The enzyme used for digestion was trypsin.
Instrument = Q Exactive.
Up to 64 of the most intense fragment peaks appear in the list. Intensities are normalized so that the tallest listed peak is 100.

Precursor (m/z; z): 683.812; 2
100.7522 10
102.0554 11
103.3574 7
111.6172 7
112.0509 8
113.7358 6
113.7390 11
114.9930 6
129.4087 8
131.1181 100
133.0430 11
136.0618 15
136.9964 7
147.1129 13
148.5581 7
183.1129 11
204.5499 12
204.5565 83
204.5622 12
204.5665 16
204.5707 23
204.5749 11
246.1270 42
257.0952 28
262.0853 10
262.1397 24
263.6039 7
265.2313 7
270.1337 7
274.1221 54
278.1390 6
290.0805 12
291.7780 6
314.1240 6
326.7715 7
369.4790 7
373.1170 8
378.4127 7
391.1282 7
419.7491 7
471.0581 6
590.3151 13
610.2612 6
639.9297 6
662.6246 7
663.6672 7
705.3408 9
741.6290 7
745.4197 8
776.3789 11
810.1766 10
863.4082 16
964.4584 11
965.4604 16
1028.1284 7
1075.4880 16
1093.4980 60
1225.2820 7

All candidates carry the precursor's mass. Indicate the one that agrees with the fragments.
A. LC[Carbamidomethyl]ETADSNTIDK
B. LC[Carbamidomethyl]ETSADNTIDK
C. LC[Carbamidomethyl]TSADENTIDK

Best fit: B
Ion types: b and y; matched: 7 for A, 9 for B and 5 for C.

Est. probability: 99%
Peak labels:
mz,ion
102.0554,immonium E
133.0430,immonium C(cam)
147.1129,y1+
246.1270,a2+
262.1397,y2+
274.1221,b2+
373.1170,internal C[Carbamidomethyl]ET-H2O
391.1282,internal C[Carbamidomethyl]ET
590.3151,y5+
705.3408,y6+
776.3789,y7+
863.4082,y8+
964.4584,y9+
1075.4880,y10-H2O+
1093.4980,y10+